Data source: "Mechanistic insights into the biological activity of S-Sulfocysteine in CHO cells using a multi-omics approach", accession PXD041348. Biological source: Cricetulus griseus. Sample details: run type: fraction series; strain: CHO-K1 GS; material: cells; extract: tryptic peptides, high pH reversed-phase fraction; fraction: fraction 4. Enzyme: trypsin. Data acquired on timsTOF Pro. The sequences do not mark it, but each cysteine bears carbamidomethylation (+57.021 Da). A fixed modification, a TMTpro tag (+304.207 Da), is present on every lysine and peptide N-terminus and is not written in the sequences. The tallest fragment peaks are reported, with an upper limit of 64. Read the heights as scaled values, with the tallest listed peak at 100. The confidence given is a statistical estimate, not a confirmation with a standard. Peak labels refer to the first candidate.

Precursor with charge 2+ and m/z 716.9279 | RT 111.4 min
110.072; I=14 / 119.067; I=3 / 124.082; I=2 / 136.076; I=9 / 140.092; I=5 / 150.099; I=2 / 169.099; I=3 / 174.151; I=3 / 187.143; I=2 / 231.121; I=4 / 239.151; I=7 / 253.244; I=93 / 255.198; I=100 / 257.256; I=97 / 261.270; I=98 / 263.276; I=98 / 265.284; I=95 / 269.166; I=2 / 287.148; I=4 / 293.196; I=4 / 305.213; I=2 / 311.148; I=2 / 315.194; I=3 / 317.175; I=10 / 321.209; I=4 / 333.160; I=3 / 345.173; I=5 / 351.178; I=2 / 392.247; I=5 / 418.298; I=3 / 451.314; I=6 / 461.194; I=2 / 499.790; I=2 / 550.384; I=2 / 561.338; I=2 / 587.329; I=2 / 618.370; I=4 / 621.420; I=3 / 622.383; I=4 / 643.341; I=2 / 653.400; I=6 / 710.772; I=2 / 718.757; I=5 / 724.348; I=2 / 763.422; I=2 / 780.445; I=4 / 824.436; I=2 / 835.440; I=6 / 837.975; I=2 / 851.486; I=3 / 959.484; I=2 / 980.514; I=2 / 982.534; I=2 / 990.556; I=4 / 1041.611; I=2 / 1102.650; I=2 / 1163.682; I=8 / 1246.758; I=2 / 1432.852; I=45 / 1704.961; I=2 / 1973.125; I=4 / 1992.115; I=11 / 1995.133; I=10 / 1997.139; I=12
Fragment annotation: none
Proposed peptide: no reliable match
Neutral mass: 1431.841 Da